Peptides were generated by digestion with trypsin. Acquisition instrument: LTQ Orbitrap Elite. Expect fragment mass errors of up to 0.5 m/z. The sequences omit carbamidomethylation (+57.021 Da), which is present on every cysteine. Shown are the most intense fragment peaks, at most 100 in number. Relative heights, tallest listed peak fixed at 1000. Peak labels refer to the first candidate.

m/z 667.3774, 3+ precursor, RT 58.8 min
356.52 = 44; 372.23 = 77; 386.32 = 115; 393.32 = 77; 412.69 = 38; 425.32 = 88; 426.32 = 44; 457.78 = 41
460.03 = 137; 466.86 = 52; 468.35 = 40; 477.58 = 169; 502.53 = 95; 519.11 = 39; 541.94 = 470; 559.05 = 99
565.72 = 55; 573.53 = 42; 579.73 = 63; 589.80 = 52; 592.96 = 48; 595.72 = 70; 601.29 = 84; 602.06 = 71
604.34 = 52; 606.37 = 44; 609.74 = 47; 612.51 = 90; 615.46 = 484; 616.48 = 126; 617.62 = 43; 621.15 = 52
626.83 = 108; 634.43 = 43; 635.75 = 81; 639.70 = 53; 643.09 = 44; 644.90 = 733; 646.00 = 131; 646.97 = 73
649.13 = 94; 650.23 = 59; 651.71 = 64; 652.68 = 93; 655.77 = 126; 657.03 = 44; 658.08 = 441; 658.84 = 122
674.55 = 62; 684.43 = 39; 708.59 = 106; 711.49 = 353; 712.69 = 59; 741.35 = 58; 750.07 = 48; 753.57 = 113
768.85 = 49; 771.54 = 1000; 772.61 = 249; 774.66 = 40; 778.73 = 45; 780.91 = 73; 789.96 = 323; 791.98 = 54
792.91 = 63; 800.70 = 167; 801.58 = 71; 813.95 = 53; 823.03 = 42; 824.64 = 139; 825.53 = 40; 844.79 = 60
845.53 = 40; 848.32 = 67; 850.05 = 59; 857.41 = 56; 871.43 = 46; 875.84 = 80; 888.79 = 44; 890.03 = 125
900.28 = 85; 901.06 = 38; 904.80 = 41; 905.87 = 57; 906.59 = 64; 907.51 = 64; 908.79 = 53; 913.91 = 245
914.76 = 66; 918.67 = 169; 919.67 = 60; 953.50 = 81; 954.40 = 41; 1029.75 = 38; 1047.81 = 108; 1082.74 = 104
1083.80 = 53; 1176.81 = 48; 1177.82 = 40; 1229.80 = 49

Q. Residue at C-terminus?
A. Arginine [R].

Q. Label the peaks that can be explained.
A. 386.32 = y7++, 460.03 = y8++, 477.58 = b9++, 502.53 = y4, 541.94 = b10++, 573.53 = y5, 612.51 = b6, 615.46 = b11++, 674.55 = y6, 711.49 = b7, 750.07 = b14++, 753.57 = y7-H2O, 771.54 = y7, 772.61 = y7 13C, 800.70 = b15++, 824.64 = b8, 825.53 = b8 13C, 913.91 = b17++ or y17-H2O++, 918.67 = y8, 919.67 = y8 13C, 1047.81 = y9, 1082.74 = b10, 1083.80 = b10 13C, 1176.81 = y10, 1177.82 = y10 13C, 1229.80 = b11

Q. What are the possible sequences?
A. RAAEIAVLEEFPTATIIR
Certainty: confident
Other contenders: none in contention

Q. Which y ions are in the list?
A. y4, y5, y6, y7, y8, y9 and y10.

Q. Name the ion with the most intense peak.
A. m/z 771.54 is identified as y7, representing the last 7 residues (PTATIIR), charge 1+.

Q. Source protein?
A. Uncharacterized protein (Tb09.244.2620, Q38CX2), residues 173 to 190.